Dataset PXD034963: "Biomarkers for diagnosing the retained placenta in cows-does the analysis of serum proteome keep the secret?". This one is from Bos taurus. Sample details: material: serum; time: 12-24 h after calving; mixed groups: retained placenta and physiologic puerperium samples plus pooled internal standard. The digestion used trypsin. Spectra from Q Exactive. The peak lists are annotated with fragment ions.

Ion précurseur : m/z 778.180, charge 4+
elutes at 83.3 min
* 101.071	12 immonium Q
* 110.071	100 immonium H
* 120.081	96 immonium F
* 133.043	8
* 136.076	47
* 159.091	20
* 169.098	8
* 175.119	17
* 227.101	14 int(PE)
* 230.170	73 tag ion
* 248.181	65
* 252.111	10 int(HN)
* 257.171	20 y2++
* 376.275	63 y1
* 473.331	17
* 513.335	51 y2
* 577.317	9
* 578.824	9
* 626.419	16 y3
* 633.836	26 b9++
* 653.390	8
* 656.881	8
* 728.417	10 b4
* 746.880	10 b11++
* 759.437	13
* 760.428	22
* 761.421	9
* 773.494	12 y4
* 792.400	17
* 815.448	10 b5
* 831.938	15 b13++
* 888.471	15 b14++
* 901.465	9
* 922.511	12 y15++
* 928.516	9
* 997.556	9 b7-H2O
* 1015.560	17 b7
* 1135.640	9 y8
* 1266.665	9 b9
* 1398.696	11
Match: [TMT6plex]-QLQESLSHNPELGLAQGSFAFIHK[TMT6plex] [99%]
Mods: a TMT 6/10/11-plex tag on the N-terminus and a TMT 6/10/11-plex tag on K24
Intensity explained: 67%
Cleavages seen: 12 of 23
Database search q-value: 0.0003
From protein: SERPINA10 protein (SERPINA10, A5PJ69)
Protein positions: 155-178
Residues the ladder does not order: Q1-E4, L6-S7, H8-N9, P10-E11, L12-G13, A15-Q16, G17-A20